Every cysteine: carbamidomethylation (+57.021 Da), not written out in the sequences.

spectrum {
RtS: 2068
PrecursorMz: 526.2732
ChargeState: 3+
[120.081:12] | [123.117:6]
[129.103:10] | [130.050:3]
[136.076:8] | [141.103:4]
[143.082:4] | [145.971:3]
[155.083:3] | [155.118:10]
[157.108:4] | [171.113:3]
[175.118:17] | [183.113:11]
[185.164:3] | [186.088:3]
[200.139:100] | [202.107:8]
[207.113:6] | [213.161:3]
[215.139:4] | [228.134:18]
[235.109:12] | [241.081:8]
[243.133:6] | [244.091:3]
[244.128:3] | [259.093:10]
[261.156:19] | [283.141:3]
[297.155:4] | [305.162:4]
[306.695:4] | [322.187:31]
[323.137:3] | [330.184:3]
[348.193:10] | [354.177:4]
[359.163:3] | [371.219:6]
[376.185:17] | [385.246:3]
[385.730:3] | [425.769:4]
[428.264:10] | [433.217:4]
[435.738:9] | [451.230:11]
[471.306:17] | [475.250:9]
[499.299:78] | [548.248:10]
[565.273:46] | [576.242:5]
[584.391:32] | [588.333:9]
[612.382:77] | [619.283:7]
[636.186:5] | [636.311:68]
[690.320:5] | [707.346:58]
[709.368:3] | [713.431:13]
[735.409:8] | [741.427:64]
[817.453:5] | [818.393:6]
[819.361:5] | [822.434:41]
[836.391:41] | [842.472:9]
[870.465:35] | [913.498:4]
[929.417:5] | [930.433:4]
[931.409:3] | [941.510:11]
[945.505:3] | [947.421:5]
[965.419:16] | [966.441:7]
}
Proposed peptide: RLTGALEEAANEFR
P(correct): 99%
Modifications: none; Chemical formula: C67H109N21O23; Monoisotopic mass: 1575.8005 Da; Precursor mass error: -1.7 ppm; Explained intensity: 64%; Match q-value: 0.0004; Organism: Escherichia coli; Termini: one end was not made by the enzyme
Fragment ions: 175.118 [y1], 322.187 [y2], 451.230 [y3], 565.273 [y4], 283.141 [y4 2+], 636.311 [y5], 707.346 [y6], 354.177 [y6 2+], 836.391 [y7], 428.264 [b4], 499.299 [b5], 612.382 [b6], 306.695 [b6 2+], 741.427 [b7], 371.219 [b7 2+], 870.465 [b8], 435.738 [b8 2+], 941.510 [b9], 157.108 [y1-H2O], 305.162 [y2-NH3], 433.217 [y3-H2O], 548.248 [y4-NH3], 619.283 [y5-NH3], 690.320 [y6-NH3], 819.361 [y7-NH3], 947.421 [y8-H2O], 471.306 [a5], 584.391 [a6], 713.431 [a7], 842.472 [a8], 143.082 [int AA], 186.088 [int AN], 215.139 [int LT], 241.081 [int EE-H2O], 243.133 [int LE], 244.091 [int NE], 259.093 [int EE], 120.081 [imm. F]

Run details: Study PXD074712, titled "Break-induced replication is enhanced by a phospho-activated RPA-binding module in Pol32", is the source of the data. The study covers Escherichia coli and Saccharomyces cerevisiae. Experimental condition: material: recombinant Trx-Pol32 RBM (aa 248-264) fusion protein expressed in E. coli; treatment: in vitro kinase reaction with TAP-tagged Cka2. Proteolysis: trypsin. Mass spectrometer Orbitrap Exploris 480, fragmentation HCD.